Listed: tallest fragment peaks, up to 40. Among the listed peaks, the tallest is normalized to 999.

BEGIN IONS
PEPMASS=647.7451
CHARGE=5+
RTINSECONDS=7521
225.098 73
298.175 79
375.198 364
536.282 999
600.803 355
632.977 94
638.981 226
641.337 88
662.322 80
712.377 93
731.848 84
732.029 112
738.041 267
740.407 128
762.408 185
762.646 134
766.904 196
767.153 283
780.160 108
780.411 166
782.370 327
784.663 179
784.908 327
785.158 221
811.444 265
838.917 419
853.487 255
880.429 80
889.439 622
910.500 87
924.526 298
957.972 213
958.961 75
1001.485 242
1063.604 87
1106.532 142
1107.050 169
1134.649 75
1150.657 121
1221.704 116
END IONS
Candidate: VAAQLRGDVLPLSHTITFDEPRQVTDAER
Estimated confidence: 90%
Mods: none
Error: +3.0 ppm
Bonds covered: 12 of 28
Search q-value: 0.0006
Source protein: Large ribosomal subunit protein eL13 (rpl-13, P91128)
Residues: 146-174
Species: Caenorhabditis elegans
Precursor neutral mass: 3233.689 Da
Order taken from the database: V1-D8, P11-L12, F18-D19, P21-D26, A27-R29
Matched peaks: internal SH = 225.098, internal PLS = 298.175, y3 = 375.198, y9^2 = 536.282, y10^2 = 600.803, y16^3 = 638.981, y12^2 = 731.848, y19^3 = 738.041, y13^2 = 782.370, b8 = 811.444, y14^2 = 838.917, y15-H2O^2 = 880.429, y15^2 = 889.439, b9 = 910.500, y16^2 = 957.972, y17^2 = 1001.485

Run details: The study's record names Caenorhabditis elegans and Homo sapiens. Digestion was done with trypsin. Note that the data were acquired on Q Exactive HF with HCD fragmentation.